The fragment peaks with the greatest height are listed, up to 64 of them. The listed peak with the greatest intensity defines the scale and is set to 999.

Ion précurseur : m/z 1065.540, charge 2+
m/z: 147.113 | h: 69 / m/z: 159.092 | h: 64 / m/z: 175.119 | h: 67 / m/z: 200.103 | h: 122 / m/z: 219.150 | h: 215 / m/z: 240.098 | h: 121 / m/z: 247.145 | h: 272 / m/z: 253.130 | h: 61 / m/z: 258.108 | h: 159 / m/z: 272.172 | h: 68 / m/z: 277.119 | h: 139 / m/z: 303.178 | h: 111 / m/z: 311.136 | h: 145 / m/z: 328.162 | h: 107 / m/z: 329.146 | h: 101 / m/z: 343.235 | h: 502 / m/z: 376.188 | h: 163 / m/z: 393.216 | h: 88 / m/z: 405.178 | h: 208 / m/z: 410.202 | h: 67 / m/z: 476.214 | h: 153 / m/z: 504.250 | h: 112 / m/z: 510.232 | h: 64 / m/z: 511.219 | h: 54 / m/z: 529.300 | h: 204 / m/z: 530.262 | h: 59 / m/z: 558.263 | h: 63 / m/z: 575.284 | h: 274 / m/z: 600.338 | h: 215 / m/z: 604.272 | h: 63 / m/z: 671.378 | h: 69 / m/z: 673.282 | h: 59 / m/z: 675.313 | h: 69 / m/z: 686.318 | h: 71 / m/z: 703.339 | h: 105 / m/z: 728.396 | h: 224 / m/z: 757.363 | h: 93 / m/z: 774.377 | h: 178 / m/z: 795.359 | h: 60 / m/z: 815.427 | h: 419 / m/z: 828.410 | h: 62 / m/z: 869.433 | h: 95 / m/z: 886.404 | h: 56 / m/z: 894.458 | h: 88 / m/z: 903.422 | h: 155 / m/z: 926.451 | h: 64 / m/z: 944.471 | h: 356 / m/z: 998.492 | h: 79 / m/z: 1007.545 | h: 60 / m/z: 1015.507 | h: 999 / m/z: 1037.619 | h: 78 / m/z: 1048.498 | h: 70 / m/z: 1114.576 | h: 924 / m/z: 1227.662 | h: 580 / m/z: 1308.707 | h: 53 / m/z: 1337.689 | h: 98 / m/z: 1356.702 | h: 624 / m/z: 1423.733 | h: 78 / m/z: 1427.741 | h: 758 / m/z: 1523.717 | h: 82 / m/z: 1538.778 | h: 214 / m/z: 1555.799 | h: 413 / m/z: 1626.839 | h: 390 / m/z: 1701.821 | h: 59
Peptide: VFEQAQAEIVAESGAAGEPVK [confident]
Chemical formula: C93H148N24O33 | Organism: Streptomyces rimosus | Observed mass: 2129.065 Da | Residues the ladder does not order: V1-F2, G17-E18, P19-V20
Annotation:
147.113 → y(1)
200.103 → QA internal
219.150 → a(2)
240.098 → EQ-H2O internal
247.145 → b(2)
258.108 → EQ internal
277.119 → FE internal
311.136 → EQA-H2O internal
328.162 → QAQ internal
329.146 → EQA internal
343.235 → y(3)
376.188 → b(3)
405.178 → FEQ internal
476.214 → FEQA internal
504.250 → b(4)
529.300 → y(5)
558.263 → b(5)-NH3
575.284 → b(5)
600.338 → y(6)
671.378 → y(7)
686.318 → b(6)-NH3
703.339 → b(6)
728.396 → y(8)
774.377 → b(7)
815.427 → y(9)
869.433 → y(18)-NH3²⁺
886.404 → b(8)-NH3
903.422 → b(8)
944.471 → y(10)
998.492 → b(9)-H2O
1015.507 → y(11)
1114.576 → y(12)
1227.662 → y(13)
1356.702 → y(14)
1427.741 → y(15)
1538.778 → y(16)-NH3
1555.799 → y(16)
1626.839 → y(17)

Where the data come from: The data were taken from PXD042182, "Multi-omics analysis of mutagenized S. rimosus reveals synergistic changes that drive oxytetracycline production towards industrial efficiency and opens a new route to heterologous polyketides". Taxonomy: Streptomyces rimosus subsp. rimosus. Conditions of this sample: material: cells. The protease used was trypsin. The data come from Q Exactive HF. Peaks come from MaxQuant's processed lists, in which most multiply charged fragments are given as 1+.